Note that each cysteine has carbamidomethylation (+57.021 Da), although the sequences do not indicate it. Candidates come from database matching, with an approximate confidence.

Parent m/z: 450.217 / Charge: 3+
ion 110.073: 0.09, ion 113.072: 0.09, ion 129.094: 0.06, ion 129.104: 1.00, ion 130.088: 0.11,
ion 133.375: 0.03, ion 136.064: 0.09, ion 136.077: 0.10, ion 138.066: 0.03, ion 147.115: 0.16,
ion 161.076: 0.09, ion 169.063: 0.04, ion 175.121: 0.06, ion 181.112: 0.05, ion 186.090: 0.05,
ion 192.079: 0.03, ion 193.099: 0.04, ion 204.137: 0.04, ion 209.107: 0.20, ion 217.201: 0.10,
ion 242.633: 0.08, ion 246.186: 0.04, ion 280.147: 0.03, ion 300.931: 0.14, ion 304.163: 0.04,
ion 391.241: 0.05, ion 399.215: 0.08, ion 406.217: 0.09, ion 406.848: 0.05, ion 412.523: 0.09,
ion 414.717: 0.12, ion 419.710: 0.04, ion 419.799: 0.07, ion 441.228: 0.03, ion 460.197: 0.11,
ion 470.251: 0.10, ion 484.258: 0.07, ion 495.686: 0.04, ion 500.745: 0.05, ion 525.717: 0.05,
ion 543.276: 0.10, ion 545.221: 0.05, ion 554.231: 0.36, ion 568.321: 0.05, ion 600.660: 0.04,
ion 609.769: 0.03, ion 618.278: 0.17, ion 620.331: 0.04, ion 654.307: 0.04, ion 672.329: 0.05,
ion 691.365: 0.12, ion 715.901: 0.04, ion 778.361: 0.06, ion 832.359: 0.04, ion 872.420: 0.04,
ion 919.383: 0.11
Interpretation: IKGMSCEHCVK, probability 0.99
Mods: only the fixed ones; Elemental formula: C54H93N17O17S3; Theoretical neutral mass: 1347.6097 Da; Cleavages seen: 10 of 10; Stretches of unproven order: none
Ions assigned:
110.07: imm H
129.10: y1-H2O
130.09: y1-NH3
147.12: y1
246.19: y2
406.22: y3
412.52: y10^3
460.20: y7^2
525.72: y8^2
543.28: y4
545.22: y9-H2O^2
554.23: y9^2
609.77: y10-NH3^2
618.28: y10^2
654.31: y5-H2O
672.33: y5
832.36: y6
919.38: y7

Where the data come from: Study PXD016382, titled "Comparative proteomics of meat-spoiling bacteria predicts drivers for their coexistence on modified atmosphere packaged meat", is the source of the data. Conditions of this sample: material: bacterial cells; medium: meat simulation medium; time: exponential growth phase. Protease for the digest: trypsin. Setup: Q Exactive HF-X, HCD.